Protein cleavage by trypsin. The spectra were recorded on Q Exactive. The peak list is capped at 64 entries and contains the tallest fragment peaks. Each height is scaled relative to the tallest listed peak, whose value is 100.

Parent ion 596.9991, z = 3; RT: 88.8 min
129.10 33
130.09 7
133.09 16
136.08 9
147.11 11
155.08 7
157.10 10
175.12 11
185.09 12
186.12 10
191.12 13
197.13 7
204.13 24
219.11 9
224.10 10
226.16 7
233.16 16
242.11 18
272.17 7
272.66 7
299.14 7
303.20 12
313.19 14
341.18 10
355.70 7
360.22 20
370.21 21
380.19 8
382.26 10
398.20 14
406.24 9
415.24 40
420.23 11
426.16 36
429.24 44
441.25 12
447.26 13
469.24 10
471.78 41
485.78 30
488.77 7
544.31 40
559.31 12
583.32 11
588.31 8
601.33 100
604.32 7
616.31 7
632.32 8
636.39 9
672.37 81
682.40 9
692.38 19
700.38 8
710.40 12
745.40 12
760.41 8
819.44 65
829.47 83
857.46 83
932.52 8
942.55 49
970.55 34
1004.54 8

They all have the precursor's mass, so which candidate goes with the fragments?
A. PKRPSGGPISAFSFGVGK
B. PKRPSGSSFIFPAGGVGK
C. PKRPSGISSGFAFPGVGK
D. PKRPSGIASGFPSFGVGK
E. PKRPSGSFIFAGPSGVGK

Best fit: E
The matched b and y ions number 6 for A, 8 for B, 6 for C, 6 for D and 20 for E.

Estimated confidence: near certain, 99%
Ion assignments: y1 (147.11) | y2 (204.13) | y3 (303.20) | y4 (360.22) | y5 (447.26) | y6 (544.31) | y6(2+) (272.66) | y7 (601.33) | y8 (672.37) | y9 (819.44) | y10 (932.52) | b2 (226.16) | b3 (382.26) | b7 (710.40) | b7(2+) (355.70) | b8 (857.46) | b8(2+) (429.24) | b9 (970.55) | b9(2+) (485.78) | b10(2+) (559.31) | y1-H2O (129.10) | y1-NH3 (130.09) | y2-H2O (186.12) | y7-H2O (583.32) | b7-H2O (692.38) | b8-H2O(2+) (420.23) | a7 (682.40) | a8 (829.47) | a9 (942.55) | int. GP (155.08) | int. GV (157.10) | int. PS (185.09) | int. FA-CO (191.12) | int. FA (219.11) | int. PSG-H2O (224.10) | int. PSG (242.11) | int. GPSG (299.14) | int. PSGV (341.18) | int. PSGVG (398.20)